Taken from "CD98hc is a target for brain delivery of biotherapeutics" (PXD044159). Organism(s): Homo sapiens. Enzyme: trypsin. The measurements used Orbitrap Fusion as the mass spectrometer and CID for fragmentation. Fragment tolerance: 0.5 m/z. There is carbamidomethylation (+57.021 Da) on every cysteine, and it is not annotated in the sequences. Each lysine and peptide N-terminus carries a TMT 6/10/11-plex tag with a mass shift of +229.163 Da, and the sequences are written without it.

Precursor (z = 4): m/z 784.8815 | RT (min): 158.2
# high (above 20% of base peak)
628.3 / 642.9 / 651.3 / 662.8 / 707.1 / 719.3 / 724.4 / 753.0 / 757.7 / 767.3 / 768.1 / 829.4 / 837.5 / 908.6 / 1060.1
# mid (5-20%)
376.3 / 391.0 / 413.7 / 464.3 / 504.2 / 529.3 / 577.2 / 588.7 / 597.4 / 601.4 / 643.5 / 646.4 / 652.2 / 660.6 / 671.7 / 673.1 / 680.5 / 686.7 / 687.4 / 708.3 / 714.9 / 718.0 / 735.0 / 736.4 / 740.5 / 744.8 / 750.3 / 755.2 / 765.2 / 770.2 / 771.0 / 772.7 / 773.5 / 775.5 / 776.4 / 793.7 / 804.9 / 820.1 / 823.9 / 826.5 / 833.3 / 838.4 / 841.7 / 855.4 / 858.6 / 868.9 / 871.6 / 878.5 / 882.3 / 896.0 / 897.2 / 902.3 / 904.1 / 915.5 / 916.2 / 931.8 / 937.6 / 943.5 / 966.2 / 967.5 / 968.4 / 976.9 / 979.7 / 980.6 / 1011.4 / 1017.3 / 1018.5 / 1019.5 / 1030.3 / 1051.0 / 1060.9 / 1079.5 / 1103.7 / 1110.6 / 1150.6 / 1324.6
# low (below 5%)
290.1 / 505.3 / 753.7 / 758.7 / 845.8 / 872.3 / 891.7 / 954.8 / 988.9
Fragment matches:
* 290.1 = y2 +DR
* 391.0 = y3 +T
* 504.2 = y4 +L
* 651.3 = y5 +F
* 837.5 = y6 +W
* 1079.5 = y8 +LE
* 1011.4 = y16++
* 1060.1 = y17++ +P
* 707.1 = y17+++
* 1110.6 = y18++ +T
* 529.3 = b3 +SVI
* 757.7 = b5 +LD
* 1018.5 = b7 +CT
* 1150.6 = b18++
* 767.3 = b18+++
* 882.3 = y13++ or b14++
* 505.3 = y4 isotope
* 652.2 = y5 isotope
* 758.7 = b5 isotope
* 838.4 = y6 isotope
* 1019.5 = b7 isotope
Possible sequences:
* SVILDCTPTGTHDHYMLEWFLTDR | near certain
Molecular formula: C137[13C]4H211N34[15N]O42S2 | Precursor mass error: -0.9 ppm | Bonds covered: 11 of 23 | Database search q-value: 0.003 | From protein: Basal cell adhesion molecule (BCAM, P50895) | Order taken from the database: S1-I3, L4-D5, T9-M16, L17-E18, D23-R24